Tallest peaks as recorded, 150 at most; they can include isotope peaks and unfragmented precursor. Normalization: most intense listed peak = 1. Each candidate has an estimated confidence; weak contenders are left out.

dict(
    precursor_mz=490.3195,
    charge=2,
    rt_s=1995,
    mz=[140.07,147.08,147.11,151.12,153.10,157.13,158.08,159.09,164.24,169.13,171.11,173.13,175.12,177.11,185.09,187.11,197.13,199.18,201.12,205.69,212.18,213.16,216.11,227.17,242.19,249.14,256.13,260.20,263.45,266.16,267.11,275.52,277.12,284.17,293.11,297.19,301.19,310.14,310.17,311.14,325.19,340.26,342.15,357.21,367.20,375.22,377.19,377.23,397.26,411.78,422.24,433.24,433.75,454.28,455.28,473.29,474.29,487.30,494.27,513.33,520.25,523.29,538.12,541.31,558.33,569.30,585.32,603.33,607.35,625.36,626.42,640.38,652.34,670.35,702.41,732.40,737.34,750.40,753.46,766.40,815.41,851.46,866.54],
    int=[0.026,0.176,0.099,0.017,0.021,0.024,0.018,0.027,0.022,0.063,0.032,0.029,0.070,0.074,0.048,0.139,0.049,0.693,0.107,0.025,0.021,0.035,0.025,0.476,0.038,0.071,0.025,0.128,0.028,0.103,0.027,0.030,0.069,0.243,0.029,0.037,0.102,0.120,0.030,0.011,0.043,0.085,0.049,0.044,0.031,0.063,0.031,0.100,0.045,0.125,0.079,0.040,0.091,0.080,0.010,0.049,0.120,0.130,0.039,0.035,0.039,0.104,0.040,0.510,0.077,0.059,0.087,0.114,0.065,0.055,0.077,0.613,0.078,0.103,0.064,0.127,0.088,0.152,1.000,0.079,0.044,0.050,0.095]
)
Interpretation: LLLVSGIHK
Match confidence: 99%
Mods: none; Monoisotopic mass: 978.6226 Da; Mass error: +1.9 ppm; Order not fixed by the main ion series: none
Assigned peaks: 147.11 [y1], 171.11 [int(GI)], 187.11 [int(VS)], 199.18 [a2], 213.16 [int(LV)], 227.17 [b2], 266.16 [y2-H2O], 284.17 [y2], 340.26 [b3], 377.23 [y7^2], 397.26 [y3], 454.28 [y4], 455.28 [y4 iso1], 541.31 [y5], 640.38 [y6], 753.46 [y7], 866.54 [y8]

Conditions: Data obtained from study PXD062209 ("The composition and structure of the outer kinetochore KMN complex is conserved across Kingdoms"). The sample is from Arabidopsis thaliana. The sample: material: cell suspension culture; extract: GSrhino affinity purification, on-bead digest. The sample was digested using trypsin. Which instrument? Q Exactive.